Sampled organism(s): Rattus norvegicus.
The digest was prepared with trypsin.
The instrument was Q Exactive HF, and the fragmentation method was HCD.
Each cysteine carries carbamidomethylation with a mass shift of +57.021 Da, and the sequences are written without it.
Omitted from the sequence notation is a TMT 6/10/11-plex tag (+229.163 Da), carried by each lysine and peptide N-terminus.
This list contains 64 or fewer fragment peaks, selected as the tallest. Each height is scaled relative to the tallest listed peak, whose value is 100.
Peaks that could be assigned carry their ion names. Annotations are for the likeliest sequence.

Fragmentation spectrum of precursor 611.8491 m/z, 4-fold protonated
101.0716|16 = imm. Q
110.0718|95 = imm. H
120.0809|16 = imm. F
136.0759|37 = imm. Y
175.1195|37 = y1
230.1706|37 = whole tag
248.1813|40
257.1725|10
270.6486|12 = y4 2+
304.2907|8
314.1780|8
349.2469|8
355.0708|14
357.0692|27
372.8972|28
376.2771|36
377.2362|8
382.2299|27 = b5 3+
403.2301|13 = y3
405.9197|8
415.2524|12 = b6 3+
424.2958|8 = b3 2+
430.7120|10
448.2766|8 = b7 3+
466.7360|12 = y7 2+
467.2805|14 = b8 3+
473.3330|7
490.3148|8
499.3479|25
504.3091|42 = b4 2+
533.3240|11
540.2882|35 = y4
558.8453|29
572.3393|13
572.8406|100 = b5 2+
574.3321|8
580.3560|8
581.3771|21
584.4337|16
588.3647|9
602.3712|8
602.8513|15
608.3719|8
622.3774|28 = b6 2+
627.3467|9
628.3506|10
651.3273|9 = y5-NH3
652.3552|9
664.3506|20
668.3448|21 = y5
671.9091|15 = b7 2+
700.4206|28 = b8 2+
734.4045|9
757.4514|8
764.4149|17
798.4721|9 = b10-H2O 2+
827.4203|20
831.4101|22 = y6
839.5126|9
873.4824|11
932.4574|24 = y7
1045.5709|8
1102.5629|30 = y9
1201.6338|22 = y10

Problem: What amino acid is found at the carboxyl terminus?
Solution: R (arginine).

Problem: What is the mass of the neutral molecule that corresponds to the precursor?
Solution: Applying (m/z − 1.00728) × 4 yields 2443.367 Da.

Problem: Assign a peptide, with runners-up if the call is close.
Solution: KFICHVVGITYQHIDR (prob. 99%)

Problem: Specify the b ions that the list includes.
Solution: b3, b4, b5, b6, b7 and b8.